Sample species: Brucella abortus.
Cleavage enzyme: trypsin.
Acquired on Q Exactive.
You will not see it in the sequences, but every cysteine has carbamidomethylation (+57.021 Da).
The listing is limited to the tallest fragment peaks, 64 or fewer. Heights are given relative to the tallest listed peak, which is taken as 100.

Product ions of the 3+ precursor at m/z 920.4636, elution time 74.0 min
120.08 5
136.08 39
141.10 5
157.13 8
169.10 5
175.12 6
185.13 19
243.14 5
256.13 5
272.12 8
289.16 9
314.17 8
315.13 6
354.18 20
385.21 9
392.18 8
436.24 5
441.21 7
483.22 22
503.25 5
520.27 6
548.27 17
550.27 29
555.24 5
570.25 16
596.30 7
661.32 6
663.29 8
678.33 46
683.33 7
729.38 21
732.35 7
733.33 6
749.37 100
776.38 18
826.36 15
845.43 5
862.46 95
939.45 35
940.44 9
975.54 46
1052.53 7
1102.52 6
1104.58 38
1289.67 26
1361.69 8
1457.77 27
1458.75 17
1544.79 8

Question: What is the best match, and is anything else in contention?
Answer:
1. IAEAYLDYLYSPAGQEILAQNFNR: 99%

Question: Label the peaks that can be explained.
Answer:
120.08  imm. F
136.08  imm. Y
141.10  int(PA-CO)
157.13  a2
169.10  int(PA)
175.12  y1
185.13  b2
256.13  int(SPA)
272.12  int(AEA)
289.16  y2
314.17  b3
315.13  int(GQE)
354.18  int(PAGQ)
385.21  b4
392.18  int(YLD)
436.24  y3
483.22  int(PAGQE)
548.27  b5
550.27  y4
555.24  int(YLDY)
596.30  int(PAGQEI)
661.32  y5-NH3
678.33  y5
729.38  y13++
732.35  y6-NH3
749.37  y6
776.38  b7
845.43  y7-NH3
862.46  y7
939.45  b8
975.54  y8
1052.53  b9
1104.58  y9
1289.67  y11
1457.77  y13
1544.79  y14